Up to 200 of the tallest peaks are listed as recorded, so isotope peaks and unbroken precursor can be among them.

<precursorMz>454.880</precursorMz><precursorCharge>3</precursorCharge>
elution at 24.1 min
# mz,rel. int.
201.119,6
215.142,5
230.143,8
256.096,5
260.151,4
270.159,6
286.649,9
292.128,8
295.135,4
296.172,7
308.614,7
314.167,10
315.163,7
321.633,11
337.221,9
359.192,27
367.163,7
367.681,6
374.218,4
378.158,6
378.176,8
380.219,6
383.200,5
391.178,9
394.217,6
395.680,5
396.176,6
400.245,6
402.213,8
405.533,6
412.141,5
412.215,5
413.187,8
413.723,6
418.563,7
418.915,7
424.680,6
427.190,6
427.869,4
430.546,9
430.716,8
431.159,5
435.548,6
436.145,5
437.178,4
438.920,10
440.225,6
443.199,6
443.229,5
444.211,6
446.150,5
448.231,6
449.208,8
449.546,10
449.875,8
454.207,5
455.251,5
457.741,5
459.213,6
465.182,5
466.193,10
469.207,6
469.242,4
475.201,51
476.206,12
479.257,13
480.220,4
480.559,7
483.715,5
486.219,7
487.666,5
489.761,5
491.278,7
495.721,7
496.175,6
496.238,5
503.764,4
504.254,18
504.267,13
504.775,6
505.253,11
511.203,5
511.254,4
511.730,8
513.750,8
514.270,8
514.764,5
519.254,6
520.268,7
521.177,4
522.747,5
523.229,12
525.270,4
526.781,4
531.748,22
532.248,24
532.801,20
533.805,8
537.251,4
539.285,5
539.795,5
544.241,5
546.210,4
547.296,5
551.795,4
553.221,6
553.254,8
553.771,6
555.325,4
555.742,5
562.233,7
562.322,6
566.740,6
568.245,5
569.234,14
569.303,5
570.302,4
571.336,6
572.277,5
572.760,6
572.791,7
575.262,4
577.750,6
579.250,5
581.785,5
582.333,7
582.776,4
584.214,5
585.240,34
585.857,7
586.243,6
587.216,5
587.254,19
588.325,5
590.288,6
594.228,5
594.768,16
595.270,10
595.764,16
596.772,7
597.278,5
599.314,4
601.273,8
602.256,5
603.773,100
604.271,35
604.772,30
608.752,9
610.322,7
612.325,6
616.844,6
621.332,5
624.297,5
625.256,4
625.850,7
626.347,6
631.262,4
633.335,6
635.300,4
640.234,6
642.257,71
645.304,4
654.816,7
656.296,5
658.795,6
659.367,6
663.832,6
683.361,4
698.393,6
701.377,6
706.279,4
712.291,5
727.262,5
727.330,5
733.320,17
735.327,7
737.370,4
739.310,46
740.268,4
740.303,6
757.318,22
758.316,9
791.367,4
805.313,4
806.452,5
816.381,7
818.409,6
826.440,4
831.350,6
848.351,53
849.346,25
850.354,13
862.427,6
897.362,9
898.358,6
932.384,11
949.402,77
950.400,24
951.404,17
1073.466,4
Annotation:
| m/z | ion |
|---|---|
| 504.254 | y4 |
| 733.320 | y6 +ND |
| 367.163 | y6(2+) |
| 848.351 | y7 +D |
| 424.680 | y7(2+) |
| 949.402 | y8 +T |
| 475.201 | y8(2+) |
| 531.748 | y9(2+) +I |
| 575.262 | y10(2+) +S |
| 603.773 | y11(2+) +G |
| 608.752 | b12(2+) |
| 601.273 | y5-18 |
| 602.256 | y5-17 |
| 932.384 | y8-17 |
| 466.193 | y8-18(2+) |
| 522.747 | y9-18(2+) |
| 523.229 | y9-17(2+) |
| 566.740 | y10-17(2+) |
| 594.768 | y11-18(2+) |
| 727.330 | b8-17 |
| 449.208 | prec-17(3+) |
| 359.192 | internal-GSIT |
| 444.211 | internal-ITDN |
| 446.150 | internal-TDND |
| 449.546 | prec-17(3+) M+1 |
| 505.253 | y4 M+1 |
| 532.248 | y9(2+) M+1 |
| 595.270 | y11-18(2+) M+1 |
| 604.271 | y11(2+) M+1 |
| 604.772 | y11(2+) M+2 |
| 950.400 | y8 M+1 |
| 951.404 | y8 M+2 |
Proposed sequence: GVGSITDNDGHYK [firm]
Molecular formula: C57H87N17O22
Theoretical neutral mass: 1361.6212 Da
Matched intensity: 35%
Precursor neutral mass: 1361.618 Da

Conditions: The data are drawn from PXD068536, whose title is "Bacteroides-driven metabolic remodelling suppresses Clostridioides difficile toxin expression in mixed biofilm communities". The biological material was derived from Phocaeicola dorei CL02T00C15. The study asks how Bacteroides species change Clostridioides difficile toxin expression in mixed biofilms. Proteomics compares Phocaeicola (Bacteroides) dorei biofilms grown alone with biofilms co-cultured with C. difficile, three biological replicates each. Biofilms in SAB+ medium under anaerobic conditions; tryptic digestion; label-free nanoLC (C18 PepSep) coupled to timsTOF Pro in DDA-PASEF mode. Sample conditions: strain: CL02T00C15; medium: SAB+ broth. The protease used was trypsin. The mass spectrometer used for acquisition was timsTOF Pro.